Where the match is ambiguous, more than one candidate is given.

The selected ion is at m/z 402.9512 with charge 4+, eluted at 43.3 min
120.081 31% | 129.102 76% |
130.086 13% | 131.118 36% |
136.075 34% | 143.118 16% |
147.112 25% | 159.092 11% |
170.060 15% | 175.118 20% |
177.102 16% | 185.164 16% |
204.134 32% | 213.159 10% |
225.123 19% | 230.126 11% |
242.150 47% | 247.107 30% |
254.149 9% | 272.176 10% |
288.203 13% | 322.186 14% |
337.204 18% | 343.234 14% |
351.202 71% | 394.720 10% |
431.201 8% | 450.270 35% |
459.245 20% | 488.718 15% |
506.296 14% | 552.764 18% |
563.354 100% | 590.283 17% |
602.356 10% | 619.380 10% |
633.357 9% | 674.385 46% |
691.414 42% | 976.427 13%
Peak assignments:
- 175.118: y1
- 322.186: y2
- 459.245: y3
- 230.126: y3(2+)
- 590.283: y4
- 431.201: y7(2+)
- 976.427: y8
- 488.718: y8(2+)
- 552.764: y9(2+)
- 633.357: b5
- 120.081: immonium F
- 136.075: immonium Y
Ranked matches:
- EYIVKDGDVMHFR, almost certain, 99%
Mods: none
Elemental formula: C72H109N19O21S
Observed mass: 1607.776 Da
Residues the ladder does not order: E1-V4, G7-V9

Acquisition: The sample derives from Maribacter sp. MAR_2009_72. Conditions of this sample: strain: MAR_2009_72 (DSM 29384); material: cells; medium: HaHa_100V with 0.3 g/L casamino acids; treatment: galactose; dose: 2 g/L; time: harvest at OD600 0.25. The digestion used trypsin. Acquisition details: instrument Q Exactive HF, fragmentation HCD.